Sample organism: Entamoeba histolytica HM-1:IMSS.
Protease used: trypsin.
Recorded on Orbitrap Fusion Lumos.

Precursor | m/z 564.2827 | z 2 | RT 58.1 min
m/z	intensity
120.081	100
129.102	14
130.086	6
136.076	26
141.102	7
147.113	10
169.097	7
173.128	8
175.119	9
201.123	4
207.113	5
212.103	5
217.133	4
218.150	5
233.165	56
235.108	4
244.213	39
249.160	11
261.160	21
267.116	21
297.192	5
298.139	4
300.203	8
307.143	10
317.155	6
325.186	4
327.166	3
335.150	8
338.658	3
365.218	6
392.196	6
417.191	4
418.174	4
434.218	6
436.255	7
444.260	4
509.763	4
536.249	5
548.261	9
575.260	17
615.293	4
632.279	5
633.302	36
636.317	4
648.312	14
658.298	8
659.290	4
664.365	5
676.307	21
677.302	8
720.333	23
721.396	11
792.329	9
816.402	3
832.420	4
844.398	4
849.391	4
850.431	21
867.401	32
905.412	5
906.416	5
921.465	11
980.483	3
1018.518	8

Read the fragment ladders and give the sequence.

With a charge of 2+, the precursor at m/z 564.2827 amounts to 1126.551 Da as a neutral molecule.

Reading the y ions from the C-terminus, with water plus a proton (19.018) as the start:
y1 147.113: +128.095 = K
y2 307.143: +160.030 = C(+57.02)
y4 536.249: +229.106 = a gap consistent with Q + T
y5 633.302: +97.053 = P
y6 720.333: +87.031 = S
y7 867.401: +147.068 = F
y8 980.483: +113.082 = L/I
Final y -> MH+: 147.08 = F

What the steps support is FLFSP{229.106}C[Carbamidomethyl]K; they leave the rest open. Mass does not tell L from I, so L stands for either.

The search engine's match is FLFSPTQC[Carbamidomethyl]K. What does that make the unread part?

- TQ: calculated 229.106, observed 229.106
Its calculated mass is 1126.548 Da, and the precursor gives 1126.551.

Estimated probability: 99%
Explained peaks: 147.113 is y1, 307.143 is y2, 536.249 is y4, 633.302 is y5, 317.155 is y5++, 720.333 is y6, 867.401 is y7, 980.483 is y8, 261.160 is b2, 129.102 is y1-H2O, 130.086 is y1-NH3, 417.191 is y3-H2O, 418.174 is y3-NH3, 615.293 is y5-H2O, 849.391 is y7-H2O, 233.165 is a2, 207.113 is int FS-CO, 235.108 is int FS, 327.166 is int PTQ, 120.081 is imm F